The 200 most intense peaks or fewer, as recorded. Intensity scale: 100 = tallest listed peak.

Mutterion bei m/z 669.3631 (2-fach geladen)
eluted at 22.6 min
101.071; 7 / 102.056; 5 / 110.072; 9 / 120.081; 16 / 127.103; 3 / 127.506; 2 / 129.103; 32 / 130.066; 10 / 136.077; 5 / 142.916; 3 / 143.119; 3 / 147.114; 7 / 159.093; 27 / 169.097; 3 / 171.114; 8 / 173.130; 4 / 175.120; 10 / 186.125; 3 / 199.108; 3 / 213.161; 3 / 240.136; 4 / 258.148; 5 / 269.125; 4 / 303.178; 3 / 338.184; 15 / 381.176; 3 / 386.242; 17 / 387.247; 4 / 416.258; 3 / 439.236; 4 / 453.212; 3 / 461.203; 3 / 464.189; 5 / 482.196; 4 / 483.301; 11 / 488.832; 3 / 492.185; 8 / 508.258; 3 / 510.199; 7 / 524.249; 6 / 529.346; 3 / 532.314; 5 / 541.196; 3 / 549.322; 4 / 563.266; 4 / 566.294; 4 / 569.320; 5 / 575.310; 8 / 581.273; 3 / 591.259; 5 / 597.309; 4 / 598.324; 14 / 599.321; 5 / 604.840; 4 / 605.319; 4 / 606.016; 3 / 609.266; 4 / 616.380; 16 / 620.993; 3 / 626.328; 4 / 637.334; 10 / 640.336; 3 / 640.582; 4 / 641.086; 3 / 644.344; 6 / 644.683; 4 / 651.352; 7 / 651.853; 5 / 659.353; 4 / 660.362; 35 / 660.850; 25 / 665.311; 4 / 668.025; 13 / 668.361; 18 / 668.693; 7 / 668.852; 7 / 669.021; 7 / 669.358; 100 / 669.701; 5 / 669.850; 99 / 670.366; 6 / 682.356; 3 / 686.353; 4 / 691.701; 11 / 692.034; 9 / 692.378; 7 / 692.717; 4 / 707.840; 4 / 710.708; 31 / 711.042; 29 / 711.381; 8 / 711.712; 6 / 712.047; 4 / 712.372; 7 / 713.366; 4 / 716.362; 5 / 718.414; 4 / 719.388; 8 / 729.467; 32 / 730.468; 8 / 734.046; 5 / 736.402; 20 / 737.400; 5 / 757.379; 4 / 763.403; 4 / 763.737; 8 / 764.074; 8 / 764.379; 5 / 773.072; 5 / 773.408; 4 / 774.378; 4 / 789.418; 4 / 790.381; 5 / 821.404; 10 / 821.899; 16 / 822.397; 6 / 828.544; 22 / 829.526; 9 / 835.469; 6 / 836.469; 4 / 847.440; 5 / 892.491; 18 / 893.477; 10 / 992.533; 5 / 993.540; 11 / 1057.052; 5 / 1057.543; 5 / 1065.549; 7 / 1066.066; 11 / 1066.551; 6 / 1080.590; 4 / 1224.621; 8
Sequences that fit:
1. LGSSTGVVLADYR 0.99
Molecular formula: C58H96N16O20
Calculated mass: 1336.6987 Da
Precursor mass error: +9.7 ppm
Explained intensity: 22%
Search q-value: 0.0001
Source protein: Large ribosomal subunit protein uL10 (rplJ, A0A8S0WWA0)
Stretches of unproven order: none
Assignments: 669.358 is prec(2+); 660.850 is prec-NH3(2+); 736.402 is y6; 892.491 is y8; 338.184 is y2; 993.540 is y9; 175.120 is y1; 637.334 is y5; 171.114 is b2; 1224.621 is y12; 524.249 is y4; 835.469 is y7; 737.400 is y6 iso1; 258.148 is b3; 136.077 is immonium Y; 836.469 is y7 iso1; 240.136 is b3-H2O; 143.119 is a2; 453.212 is y3

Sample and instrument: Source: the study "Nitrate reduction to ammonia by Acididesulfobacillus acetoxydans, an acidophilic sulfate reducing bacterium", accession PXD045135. Sample: Acididesulfobacillus acetoxydans. Sample details: strain: DSM 29876; material: cells; medium: anoxic basal medium with glycerol and yeast extract; time: mid-exponential phase; treatment: nitrate as electron acceptor (20 mM nitrate). The protease here was trypsin. Acquired on Orbitrap Exploris 480 with HCD.